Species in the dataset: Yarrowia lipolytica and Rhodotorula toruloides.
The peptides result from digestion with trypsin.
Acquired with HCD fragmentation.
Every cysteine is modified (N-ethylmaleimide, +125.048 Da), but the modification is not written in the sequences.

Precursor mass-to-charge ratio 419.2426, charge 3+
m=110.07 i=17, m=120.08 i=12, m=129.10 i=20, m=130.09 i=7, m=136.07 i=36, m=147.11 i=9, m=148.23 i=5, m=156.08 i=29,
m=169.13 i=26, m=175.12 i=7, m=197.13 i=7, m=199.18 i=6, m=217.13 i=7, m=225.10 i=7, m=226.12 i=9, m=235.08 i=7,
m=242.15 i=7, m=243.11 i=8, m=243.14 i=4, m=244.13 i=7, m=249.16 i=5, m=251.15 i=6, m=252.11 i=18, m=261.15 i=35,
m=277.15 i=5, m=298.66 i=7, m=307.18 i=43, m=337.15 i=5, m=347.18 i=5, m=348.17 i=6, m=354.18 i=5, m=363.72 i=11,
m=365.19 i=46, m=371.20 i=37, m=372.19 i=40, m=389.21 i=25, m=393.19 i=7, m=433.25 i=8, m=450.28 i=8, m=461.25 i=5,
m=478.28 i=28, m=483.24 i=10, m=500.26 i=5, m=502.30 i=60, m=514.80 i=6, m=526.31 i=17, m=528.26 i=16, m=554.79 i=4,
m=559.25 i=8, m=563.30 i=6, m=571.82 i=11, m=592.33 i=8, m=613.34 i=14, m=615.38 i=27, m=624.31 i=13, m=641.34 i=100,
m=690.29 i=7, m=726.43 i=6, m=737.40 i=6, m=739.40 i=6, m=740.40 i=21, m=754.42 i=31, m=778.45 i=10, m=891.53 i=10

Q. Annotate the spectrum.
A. H immonium 110.07, y1-H2O 129.10, y1-NH3 130.09, Y immonium 136.07, y1 147.11, internal-IQ 242.15, internal-QN 243.11, y2-H2O 243.14, y2-NH3 244.13, internal-LY-CO 249.16, internal-HL 251.15, internal-NH 252.11, y2 261.15, internal-LY 277.15, b3-H2O 347.18, b3-NH3 348.17, b3 365.19, y3-H2O 371.20, y3-NH3 372.19, y3 389.21, a4 450.28, b4-NH3 461.25, b4 478.28, y4 502.30, y8++ 514.80, internal-NHLY 528.26, y9-NH3++ 563.30, y9++ 571.82, a5 613.34, y5 615.38, b5-NH3 624.31, b5 641.34, a6 726.43, b6-NH3 737.40, b6 754.42, y6 778.45, y7 891.53

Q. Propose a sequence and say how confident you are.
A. LNHLYLIQNK (very high, 99%)

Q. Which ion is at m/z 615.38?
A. m/z 615.38 is labelled y5, which refers to the last 5 residues (LIQNK), charge 1+.

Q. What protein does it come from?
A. Protein phosphatase 1 regulatory subunit 7 (FGENESH: predicted gene_8.81, A0A0K3CIQ9, Rhodotorula toruloides), residues 282 to 291.

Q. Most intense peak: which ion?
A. The peak at m/z 641.34 is assigned to b5, which represents the first 5 residues (LNHLY), charge 1+.